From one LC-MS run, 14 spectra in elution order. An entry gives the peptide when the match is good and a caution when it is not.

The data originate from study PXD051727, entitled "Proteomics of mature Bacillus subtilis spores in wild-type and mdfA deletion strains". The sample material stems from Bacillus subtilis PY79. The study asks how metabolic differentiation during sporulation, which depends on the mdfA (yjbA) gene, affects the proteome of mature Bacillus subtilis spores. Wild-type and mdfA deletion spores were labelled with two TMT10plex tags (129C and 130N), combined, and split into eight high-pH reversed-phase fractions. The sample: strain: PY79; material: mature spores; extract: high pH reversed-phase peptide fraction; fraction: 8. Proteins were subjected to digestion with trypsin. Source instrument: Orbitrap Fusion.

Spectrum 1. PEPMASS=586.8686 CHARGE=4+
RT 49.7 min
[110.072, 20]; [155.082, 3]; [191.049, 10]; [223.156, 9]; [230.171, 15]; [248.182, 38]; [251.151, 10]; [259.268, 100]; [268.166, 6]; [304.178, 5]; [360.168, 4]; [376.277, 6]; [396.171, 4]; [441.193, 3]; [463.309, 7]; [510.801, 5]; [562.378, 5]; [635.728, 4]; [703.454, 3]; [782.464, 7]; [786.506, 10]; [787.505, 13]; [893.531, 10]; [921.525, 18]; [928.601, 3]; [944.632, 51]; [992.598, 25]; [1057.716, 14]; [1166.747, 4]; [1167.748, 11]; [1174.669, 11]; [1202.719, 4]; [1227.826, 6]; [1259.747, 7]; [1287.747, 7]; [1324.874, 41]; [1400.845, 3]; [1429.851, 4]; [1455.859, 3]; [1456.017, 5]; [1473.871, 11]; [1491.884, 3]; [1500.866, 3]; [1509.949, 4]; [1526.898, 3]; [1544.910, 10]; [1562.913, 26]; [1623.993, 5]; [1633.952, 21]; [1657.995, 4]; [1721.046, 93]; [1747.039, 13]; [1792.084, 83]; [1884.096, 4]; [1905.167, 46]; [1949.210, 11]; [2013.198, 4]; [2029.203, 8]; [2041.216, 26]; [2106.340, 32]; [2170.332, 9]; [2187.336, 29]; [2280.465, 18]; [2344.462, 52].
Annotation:
230.17  whole tag
376.28  y1
510.80  b5(2+)
893.53  a4
921.53  b4
944.63  y4
1057.72  y5
1174.67  b7
1227.83  y7
1287.75  b8
1324.87  y8
1400.85  b9
2344.46  precursor
Leading candidate: [TMT6plex]-K[TMT6plex]GM[Dioxidation]NVPGILPNK[TMT6plex]K[TMT6plex] (confidence 90%)
Chemical formula: C94[13C]16H190N22[15N]4O26S
Protein match: Spore coat protein I (cotI, O34656)
Stretches of unproven order: K1-N4, P10-K12

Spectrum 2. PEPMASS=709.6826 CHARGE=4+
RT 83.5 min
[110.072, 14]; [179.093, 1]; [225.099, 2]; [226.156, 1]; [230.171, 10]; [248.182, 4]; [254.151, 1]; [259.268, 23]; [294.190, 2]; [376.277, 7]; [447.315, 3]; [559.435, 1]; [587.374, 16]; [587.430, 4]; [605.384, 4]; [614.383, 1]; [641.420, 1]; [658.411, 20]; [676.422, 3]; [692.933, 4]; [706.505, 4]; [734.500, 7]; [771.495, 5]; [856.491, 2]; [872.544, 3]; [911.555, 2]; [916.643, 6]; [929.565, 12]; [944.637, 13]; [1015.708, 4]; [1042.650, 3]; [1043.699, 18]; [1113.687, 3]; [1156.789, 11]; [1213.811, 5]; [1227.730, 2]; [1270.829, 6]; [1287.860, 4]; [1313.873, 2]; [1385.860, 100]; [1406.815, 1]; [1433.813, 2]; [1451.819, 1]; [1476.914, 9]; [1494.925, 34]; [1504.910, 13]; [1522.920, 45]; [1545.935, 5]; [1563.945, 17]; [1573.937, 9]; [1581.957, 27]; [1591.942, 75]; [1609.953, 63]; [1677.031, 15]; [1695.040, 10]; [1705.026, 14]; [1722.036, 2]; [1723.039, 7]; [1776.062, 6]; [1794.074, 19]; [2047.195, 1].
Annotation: none
Leading candidate: no reliable match

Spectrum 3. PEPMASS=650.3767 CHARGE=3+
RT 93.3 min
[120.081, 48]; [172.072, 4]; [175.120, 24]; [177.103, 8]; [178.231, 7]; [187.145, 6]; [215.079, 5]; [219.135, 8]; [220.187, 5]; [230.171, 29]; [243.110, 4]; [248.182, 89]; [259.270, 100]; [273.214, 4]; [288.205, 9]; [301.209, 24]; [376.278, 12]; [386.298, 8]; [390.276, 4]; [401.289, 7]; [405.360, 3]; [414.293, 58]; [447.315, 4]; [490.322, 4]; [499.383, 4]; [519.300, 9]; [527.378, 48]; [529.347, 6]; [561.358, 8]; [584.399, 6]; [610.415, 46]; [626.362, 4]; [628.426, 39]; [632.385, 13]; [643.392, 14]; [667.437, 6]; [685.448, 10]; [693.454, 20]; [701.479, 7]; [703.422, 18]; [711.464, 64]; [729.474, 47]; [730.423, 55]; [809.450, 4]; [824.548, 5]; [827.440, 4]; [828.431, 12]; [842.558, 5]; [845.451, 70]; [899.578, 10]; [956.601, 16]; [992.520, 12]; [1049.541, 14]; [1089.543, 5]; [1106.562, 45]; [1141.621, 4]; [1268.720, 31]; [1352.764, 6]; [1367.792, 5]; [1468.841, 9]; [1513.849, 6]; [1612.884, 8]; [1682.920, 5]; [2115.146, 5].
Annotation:
120.08  immonium F
175.12  y1
230.17  whole tag
243.11  internal NQ
273.21  a1
288.21  y2
301.21  b1
386.30  a2
401.29  y3
414.29  b2
499.38  a3
527.38  b3
529.35  y4
610.42  b4-H2O
626.36  y5-NH3
628.43  b4
643.39  y5
701.48  a5
711.46  b5-H2O
729.47  b5
730.42  y6
824.55  b6-H2O
827.44  y7-H2O
828.43  y7-NH3
842.56  b6
845.45  y7
899.58  b7
956.60  b8
992.52  y8
1049.54  y9
1089.54  y10-NH3
1106.56  y10
Leading candidate: [TMT6plex]-AILTTLGGFN[Deamidated]SNQLLR with an M+1 precursor (confidence 90%)
Chemical formula: C84[13C]4H147N22[15N]O26
Protein match: Putative carboxypeptidase YocD (yocD, O35046)
Stretches of unproven order: none

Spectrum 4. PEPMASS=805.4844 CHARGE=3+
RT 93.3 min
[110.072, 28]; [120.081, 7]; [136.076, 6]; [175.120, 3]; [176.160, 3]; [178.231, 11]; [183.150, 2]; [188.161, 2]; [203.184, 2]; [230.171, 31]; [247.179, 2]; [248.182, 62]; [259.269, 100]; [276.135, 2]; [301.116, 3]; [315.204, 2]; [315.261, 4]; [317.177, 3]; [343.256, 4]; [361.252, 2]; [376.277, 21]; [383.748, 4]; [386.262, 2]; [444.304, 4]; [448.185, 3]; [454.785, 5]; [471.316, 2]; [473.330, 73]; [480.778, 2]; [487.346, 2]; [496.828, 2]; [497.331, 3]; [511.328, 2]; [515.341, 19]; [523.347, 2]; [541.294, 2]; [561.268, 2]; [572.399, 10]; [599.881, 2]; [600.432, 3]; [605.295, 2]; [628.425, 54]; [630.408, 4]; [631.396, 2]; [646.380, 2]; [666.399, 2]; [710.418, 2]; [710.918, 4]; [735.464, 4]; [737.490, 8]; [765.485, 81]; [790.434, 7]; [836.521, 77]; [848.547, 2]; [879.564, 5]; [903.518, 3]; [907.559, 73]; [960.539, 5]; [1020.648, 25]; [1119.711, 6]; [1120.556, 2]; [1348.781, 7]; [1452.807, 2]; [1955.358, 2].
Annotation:
110.07  immonium H
120.08  immonium F
136.08  immonium Y
230.17  whole tag
276.14  internal GAF
301.12  internal N[Deamidated]GGA
315.26  a1
343.26  b1
376.28  y1
444.30  b2
473.33  y2
487.35  a3
497.33  b3-H2O
515.34  b3
572.40  y3
600.43  a4
628.43  b4
646.38  b11(2+)
710.42  b13(2+)
735.46  y4
737.49  a5
765.49  b5
836.52  b6
848.55  y5
879.56  a7
907.56  b7
1020.65  b8
1119.71  b9
1348.78  b12
Leading candidate: [TMT6plex]-LTALHAALVN[Deamidated]GGAFLYVPK[TMT6plex] (confidence 85%)
Chemical formula: C109[13C]8H186N24[15N]2O28
Protein match: Iron-sulfur cluster assembly protein SufD (sufD, O32165)
Stretches of unproven order: N10-G11

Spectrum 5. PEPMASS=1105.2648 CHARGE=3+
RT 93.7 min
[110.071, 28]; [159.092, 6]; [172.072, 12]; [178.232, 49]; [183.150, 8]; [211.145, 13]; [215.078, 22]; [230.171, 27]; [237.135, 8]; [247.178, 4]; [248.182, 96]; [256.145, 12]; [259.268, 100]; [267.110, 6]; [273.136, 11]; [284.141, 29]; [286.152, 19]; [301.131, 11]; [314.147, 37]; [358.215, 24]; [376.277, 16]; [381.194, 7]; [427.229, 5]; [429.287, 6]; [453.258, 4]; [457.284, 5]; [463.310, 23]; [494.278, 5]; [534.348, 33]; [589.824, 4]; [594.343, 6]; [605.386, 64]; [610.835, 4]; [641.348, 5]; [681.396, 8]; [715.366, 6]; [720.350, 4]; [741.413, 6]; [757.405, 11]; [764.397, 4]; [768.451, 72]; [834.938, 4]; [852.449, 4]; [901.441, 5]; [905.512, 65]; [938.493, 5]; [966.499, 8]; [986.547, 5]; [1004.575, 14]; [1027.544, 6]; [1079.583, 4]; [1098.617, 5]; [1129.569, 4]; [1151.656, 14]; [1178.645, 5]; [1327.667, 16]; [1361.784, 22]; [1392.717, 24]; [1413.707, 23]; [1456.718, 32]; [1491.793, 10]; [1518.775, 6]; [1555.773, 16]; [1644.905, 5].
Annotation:
110.07  immonium H
159.09  immonium W
230.17  whole tag
358.22  internal PLF
376.28  y1
381.19  internal PWP
453.26  y6(2+)
457.28  internal PLFV
463.31  y2
494.28  y7-NH3(2+)
534.35  y3
594.34  internal PLFVH
605.39  y4
641.35  internal PWPLF
681.40  y10(2+)
757.41  internal PLFVHY
768.45  y5
905.51  y6
1004.58  y7
1151.66  y8
1361.78  y10
1644.91  y12
Leading candidate: [TMT6plex]-GNVIN[Deamidated]MSSVHERIPWPLFVHYAASK[TMT6plex] with an M+2 precursor (confidence 45%); [TMT6plex]-GN[Deamidated]VINMSSVHERIPWPLFVHYAASK[TMT6plex] with an M+2 precursor (confidence 35%); [TMT6plex]-GNVINMSSVHERIPWPLFVHYAASK[TMT6plex] with an M+3 precursor (confidence 10%)
Either deamidation, or the instrument picked a heavier isotope.
Protein match: glucose 1-dehydrogenase [NAD(P)(+)] (gdh, A0A165AZV2)

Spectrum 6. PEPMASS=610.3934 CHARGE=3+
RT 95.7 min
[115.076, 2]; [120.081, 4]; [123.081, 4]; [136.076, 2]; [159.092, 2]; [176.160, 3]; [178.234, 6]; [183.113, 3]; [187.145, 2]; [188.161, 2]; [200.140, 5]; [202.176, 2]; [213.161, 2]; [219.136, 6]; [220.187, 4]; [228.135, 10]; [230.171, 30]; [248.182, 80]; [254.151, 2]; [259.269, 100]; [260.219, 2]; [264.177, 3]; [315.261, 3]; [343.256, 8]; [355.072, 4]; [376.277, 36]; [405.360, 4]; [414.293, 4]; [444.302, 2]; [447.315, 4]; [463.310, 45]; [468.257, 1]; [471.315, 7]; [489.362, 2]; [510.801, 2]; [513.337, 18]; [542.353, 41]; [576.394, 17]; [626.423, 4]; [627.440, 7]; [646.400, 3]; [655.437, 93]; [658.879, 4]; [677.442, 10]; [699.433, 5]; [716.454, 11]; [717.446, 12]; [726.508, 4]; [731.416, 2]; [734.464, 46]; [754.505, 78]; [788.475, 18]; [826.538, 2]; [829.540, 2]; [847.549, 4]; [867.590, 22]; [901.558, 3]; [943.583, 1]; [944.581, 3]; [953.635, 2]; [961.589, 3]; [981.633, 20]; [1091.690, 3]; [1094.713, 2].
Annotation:
200.14  internal LN-CO
213.16  internal LV
228.14  internal LN
230.17  whole tag
315.26  a1
343.26  b1
376.28  y1
414.29  b2
463.31  y2
471.32  b3
542.35  b4
576.39  y3
627.44  a5
655.44  b5
677.44  y4
699.43  y12-NH3(2+)
716.45  y5-H2O
726.51  a6
734.46  y5
754.51  b6
829.54  y6-H2O
847.55  y6
867.59  b7
943.58  y7-H2O
944.58  y7-H2O 13C
953.64  a8
961.59  y7
981.63  b8
1094.71  b9
Leading candidate: [TMT6plex]-IAGALVLNIGTLSK[TMT6plex] with an M+1 precursor (confidence 99%)
Chemical formula: C78[13C]8H152N18[15N]2O22
Protein match: Hydroxyethylthiazole kinase (thiM, P39593)
Stretches of unproven order: none

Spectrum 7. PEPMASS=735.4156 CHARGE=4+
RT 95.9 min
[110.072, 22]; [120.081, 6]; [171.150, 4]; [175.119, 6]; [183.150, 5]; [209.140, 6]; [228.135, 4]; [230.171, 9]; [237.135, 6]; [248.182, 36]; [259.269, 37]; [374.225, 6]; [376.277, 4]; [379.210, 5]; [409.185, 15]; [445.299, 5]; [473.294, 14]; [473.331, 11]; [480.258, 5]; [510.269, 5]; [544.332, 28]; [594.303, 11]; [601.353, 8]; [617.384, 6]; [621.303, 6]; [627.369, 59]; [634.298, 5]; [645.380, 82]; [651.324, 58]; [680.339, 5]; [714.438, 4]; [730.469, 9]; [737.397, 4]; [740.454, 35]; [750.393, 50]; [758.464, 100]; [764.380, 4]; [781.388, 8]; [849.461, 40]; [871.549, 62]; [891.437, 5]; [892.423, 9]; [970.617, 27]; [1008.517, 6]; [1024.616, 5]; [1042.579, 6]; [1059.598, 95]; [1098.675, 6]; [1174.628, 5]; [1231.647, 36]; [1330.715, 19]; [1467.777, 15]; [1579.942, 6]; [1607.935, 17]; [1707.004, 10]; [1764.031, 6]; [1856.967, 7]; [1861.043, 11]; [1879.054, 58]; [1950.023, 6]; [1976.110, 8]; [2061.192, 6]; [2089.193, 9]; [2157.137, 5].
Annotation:
110.07  immonium H
120.08  immonium F
175.12  y1
209.14  internal HV-CO
228.14  internal VQ
230.17  whole tag
237.14  internal HV
374.23  b2
379.21  y3
409.19  internal HVGD
445.30  a3
473.29  b3
480.26  y4
544.33  b4
594.30  y5
617.38  a5
627.37  b5-H2O
634.30  y6-NH3
645.38  b5
651.32  y6
730.47  a6
740.45  b6-H2O
750.39  y7
758.46  b6
849.46  y8
871.55  b7
970.62  b8
1042.58  y10-NH3
1059.60  y10
1098.68  b9
1174.63  y11
1231.65  y12
1330.72  y13
1467.78  y14
1579.94  a14
1607.94  b14
1707.00  b15
1764.03  b16
1861.04  b17-H2O
1879.05  b17
1950.02  y19-H2O
1976.11  b18
2061.19  a19
2089.19  b19
Leading candidate: [TMT6plex]-GSVATLLVQTGTLHVGDPIVVGNTFGR with an M+1 precursor (confidence 99%)
Chemical formula: C128[13C]4H218N35[15N]O39
Protein match: Translation initiation factor IF-2 (infB, P17889)
Stretches of unproven order: G1-S2, T10-L13, F25-G26

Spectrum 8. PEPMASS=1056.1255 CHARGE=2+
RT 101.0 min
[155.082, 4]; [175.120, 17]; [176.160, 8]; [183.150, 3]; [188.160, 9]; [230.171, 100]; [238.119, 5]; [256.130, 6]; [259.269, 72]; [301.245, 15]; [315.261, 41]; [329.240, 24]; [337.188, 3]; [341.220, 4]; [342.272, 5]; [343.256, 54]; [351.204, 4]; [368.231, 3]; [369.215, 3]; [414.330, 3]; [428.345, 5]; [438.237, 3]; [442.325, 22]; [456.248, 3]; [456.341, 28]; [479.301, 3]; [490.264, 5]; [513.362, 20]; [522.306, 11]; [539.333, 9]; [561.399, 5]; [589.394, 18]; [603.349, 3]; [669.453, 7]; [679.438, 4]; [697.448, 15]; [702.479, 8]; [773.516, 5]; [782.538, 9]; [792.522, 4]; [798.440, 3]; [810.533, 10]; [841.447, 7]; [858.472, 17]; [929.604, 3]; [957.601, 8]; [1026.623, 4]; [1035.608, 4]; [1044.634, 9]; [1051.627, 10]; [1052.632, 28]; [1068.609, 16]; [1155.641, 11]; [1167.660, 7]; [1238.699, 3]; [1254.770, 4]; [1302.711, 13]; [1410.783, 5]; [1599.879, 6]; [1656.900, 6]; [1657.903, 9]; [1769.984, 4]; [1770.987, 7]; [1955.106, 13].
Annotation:
175.12  y1
230.17  whole tag
301.25  a1
329.24  b1
368.23  y3-NH3
414.33  a2
442.33  b2
522.31  y5-NH3
539.33  y5
561.40  a3
589.39  b3
702.48  b4
773.52  b5
1051.63  y10
Leading candidate: [TMT6plex]-VLFIATAN[Deamidated]NLATIPGPLR (confidence 70%); [TMT6plex]-VLFIATANNLATIPGPLR with an M+1 precursor (confidence 10%); [TMT6plex]-VLFIATANN[Deamidated]LATIPGPLR (confidence 5%)
Either deamidation, or the instrument picked a heavier isotope.
Protein match: Lon protease 1 (lon1, P37945)

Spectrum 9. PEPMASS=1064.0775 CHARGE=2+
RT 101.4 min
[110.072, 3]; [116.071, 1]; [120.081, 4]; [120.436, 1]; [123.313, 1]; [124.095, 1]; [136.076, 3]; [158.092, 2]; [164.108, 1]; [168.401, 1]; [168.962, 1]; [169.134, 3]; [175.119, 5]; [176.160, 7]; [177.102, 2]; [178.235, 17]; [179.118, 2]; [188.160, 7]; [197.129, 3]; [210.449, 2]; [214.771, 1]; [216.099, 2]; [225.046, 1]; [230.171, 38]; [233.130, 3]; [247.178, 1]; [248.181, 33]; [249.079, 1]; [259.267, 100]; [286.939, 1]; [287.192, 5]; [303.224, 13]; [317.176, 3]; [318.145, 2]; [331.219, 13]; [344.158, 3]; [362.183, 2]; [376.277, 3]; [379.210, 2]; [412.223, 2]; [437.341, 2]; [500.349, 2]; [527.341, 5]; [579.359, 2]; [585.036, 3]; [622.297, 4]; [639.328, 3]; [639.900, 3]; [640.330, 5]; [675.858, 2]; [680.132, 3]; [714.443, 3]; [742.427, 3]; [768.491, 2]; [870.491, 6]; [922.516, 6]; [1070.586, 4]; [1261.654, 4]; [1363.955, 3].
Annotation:
120.08  immonium F
136.08  immonium Y
158.09  y1-NH3
175.12  y1
230.17  whole tag
303.22  a1
331.22  b1
362.18  y3-NH3
379.21  y3
527.34  b3
622.30  y5-NH3
639.33  y5
640.33  y5 13C
742.43  b5
870.49  b6
922.52  y8
Leading candidate: [TMT6plex]-TPVSQQWFGILPYGFR with an M+2 precursor (confidence 99%)
Chemical formula: C100[13C]4H150N23[15N]O24
Protein match: Uncharacterized protein YqzE (yqzE, O32020)
Stretches of unproven order: P2-V3, S4-Q5, W7-F8, G9-L11, P12-Y13, G14-F15

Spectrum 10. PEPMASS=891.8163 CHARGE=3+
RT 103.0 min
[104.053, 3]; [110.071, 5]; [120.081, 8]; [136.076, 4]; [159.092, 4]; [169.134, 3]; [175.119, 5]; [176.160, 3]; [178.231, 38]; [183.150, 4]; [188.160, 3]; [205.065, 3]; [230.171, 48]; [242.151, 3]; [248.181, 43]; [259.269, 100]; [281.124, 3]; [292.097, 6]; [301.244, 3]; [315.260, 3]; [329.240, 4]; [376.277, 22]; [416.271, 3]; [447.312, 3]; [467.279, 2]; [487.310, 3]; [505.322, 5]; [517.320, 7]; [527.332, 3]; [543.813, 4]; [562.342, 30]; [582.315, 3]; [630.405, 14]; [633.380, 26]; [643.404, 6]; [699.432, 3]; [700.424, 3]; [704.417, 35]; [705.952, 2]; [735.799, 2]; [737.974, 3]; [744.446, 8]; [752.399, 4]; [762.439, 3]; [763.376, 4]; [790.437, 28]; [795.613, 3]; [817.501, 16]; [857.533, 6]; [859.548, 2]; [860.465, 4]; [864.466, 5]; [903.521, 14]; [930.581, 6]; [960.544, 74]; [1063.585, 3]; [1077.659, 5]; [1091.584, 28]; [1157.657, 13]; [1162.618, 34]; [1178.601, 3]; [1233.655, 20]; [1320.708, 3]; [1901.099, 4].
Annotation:
104.05  immonium M
120.08  immonium F
205.07  internal M[Oxidation]G
230.17  whole tag
292.10  internal SM[Oxidation]G
301.24  a1
329.24  b1
376.28  y1
416.27  b2
487.31  y2-H2O
505.32  y2
517.32  b3
562.34  y3
630.41  b4
633.38  y4
704.42  y5
762.44  a5
790.44  b5
817.50  y6
903.52  b6
930.58  y7
960.54  b7
1063.59  a8
1077.66  y8
1091.58  b8
1162.62  b9
1233.66  b10
Leading candidate: [TMT6plex]-VSTIC[Carbamidomethyl]IGMAASM[Oxidation]GAFLLAAGEK[TMT6plex] with an M+1 precursor (confidence 99%)
Chemical formula: C111[13C]8H200N26[15N]2O34S3
Protein match: ATP-dependent Clp protease proteolytic subunit (clpP, P80244)
Stretches of unproven order: S11-A14

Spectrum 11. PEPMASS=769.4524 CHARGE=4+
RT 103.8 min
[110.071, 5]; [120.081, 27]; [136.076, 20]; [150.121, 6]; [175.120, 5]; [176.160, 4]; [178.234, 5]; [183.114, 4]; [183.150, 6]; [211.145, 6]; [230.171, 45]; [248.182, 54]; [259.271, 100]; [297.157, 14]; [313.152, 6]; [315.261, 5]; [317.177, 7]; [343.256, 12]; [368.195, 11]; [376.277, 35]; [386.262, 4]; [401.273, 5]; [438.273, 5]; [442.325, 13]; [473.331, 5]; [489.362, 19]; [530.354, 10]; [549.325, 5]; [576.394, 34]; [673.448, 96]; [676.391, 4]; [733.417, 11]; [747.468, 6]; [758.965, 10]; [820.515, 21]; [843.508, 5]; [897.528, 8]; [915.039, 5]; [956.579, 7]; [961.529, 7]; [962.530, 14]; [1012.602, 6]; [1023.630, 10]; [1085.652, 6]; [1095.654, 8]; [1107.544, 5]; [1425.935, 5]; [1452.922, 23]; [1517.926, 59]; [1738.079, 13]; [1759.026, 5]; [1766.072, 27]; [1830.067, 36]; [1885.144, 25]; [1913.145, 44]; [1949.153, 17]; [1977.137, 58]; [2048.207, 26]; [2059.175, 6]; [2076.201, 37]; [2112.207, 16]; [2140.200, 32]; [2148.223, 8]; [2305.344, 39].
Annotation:
120.08  immonium F
136.08  immonium Y
230.17  whole tag
313.15  internal PSGA
315.26  a1
343.26  b1
376.28  y1
442.33  b2
489.36  y2
576.39  y3
673.45  y4
676.39  b4
733.42  b5
758.97  b10(2+)
820.52  y5
897.53  b7-CH4SO
915.04  b14(2+)
961.53  b7
962.53  b7 13C
1452.92  b10-CH4SO
1913.15  y13
Leading candidate: [TMT6plex]-LVSM[Oxidation]GLDVVK[TMT6plex]PSGAFYIFPSIK[TMT6plex] with an M+3 precursor (confidence 99%)
Chemical formula: C137[13C]12H238N27[15N]3O36S
Protein match: Probable N-acetyl-LL-diaminopimelate aminotransferase (dapX, P16524)
Stretches of unproven order: S3-M4, L6-D7, P11-A14, F15-I17

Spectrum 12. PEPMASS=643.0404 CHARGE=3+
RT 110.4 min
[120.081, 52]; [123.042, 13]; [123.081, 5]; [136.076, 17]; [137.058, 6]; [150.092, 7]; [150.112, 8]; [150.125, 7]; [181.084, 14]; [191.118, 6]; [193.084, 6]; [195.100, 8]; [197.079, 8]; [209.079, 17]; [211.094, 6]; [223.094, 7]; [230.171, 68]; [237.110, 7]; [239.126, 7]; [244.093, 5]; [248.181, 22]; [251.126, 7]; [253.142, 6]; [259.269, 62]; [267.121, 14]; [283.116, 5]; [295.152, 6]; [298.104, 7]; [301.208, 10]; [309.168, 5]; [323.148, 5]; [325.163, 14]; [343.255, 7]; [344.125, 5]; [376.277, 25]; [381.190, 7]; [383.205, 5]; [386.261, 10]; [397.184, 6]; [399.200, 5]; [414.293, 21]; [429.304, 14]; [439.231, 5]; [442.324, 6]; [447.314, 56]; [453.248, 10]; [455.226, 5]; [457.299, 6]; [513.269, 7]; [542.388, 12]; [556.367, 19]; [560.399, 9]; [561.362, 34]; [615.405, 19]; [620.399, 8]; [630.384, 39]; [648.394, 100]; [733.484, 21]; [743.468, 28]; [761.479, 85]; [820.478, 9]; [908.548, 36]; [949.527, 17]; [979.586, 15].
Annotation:
120.08  immonium F
136.08  immonium Y
230.17  whole tag
301.21  b1
376.28  y1
414.29  b2
429.30  y2-H2O
447.31  y2
542.39  y3-H2O
560.40  y3
561.36  b3
620.40  a4
630.38  b4-H2O
648.39  b4
733.48  a5
743.47  b5-H2O
761.48  b5
820.48  y5
908.55  b6
979.59  b7
Leading candidate: [TMT6plex]-ALFSIFAQD[Dehydrated]YLAK[TMT6plex] (confidence 85%)
Chemical formula: C88[13C]8H145N17[15N]2O22
Protein match: Spore coat protein I (cotI, O34656)
Stretches of unproven order: D9-Y10

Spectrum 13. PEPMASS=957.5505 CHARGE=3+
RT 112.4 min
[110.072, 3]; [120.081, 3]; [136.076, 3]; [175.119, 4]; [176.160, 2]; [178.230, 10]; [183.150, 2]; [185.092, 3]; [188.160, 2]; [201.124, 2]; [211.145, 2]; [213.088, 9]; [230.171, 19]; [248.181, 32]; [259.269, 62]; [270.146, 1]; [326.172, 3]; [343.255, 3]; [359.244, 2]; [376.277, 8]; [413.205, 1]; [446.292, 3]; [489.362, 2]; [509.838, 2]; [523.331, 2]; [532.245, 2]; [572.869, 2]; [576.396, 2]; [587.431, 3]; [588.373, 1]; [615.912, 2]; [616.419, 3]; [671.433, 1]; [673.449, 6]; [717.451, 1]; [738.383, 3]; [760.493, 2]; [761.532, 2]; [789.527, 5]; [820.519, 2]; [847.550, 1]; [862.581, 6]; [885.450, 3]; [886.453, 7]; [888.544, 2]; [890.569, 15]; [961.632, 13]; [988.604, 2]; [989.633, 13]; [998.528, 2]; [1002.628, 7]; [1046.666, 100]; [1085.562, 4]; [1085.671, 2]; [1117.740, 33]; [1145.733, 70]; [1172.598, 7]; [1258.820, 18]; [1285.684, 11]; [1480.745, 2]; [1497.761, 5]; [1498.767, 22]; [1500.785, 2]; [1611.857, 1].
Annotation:
120.08  immonium F
136.08  immonium Y
175.12  y1
183.15  internal IP-CO
185.09  internal PD-CO
201.12  internal TV
211.15  internal IP
213.09  internal PD
230.17  whole tag
326.17  internal IPD
359.24  y3
413.21  internal PDIS
587.43  b1
738.38  y6
761.53  a3
789.53  b3
862.58  a4
885.45  y7
886.45  y7 13C
890.57  b4
989.63  b5
998.53  y8
1046.67  b6
1085.56  y9
1117.74  a7
1145.73  b7
1172.60  y10
1258.82  b8
1285.68  y11
1480.75  y13-NH3
1497.76  y13
1498.77  y13 13C
Leading candidate: [TMT6plex]-K[TMT6plex]TTTVGVIIPDISSIFYSELAR with an M+2 precursor (confidence 99%)
Chemical formula: C126[13C]8H220N28[15N]2O38
Protein match: Catabolite control protein A (ccpA, P25144)
Stretches of unproven order: P10-D11, Y17-E19, L20-A21

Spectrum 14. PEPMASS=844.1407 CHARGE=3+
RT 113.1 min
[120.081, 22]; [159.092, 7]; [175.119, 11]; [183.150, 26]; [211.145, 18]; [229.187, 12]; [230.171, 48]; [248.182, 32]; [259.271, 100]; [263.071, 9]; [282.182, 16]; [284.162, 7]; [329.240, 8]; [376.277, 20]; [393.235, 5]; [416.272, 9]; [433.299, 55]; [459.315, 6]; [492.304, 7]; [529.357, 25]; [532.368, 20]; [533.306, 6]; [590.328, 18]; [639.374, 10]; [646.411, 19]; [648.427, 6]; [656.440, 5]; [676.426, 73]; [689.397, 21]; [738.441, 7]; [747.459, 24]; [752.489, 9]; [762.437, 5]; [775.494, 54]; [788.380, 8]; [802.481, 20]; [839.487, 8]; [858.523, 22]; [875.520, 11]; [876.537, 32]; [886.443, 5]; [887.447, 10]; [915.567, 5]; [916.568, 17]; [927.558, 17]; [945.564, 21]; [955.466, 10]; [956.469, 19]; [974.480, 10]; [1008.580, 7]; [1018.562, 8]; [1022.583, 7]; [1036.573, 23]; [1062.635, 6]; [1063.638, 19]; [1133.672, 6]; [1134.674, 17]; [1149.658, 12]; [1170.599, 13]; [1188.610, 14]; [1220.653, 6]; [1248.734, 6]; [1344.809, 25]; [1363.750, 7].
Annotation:
120.08  immonium F
175.12  y1
183.15  a2
211.15  b2
393.24  y8-NH3(2+)
533.31  y5
590.33  y6
689.40  y7
802.48  y8
886.44  b11
915.57  y9
955.47  b12-H2O
1062.64  y10
1133.67  y11
Leading candidate: LPFGGGSGGGVSITPIAFLIVGSTGIR (confidence 90%)
Chemical formula: C116H188N30O33
Protein match: Uncharacterized spore protein YtfJ (ytfJ, O34806)
Stretches of unproven order: L1-P2, F3-V11, S12-I16, S23-I26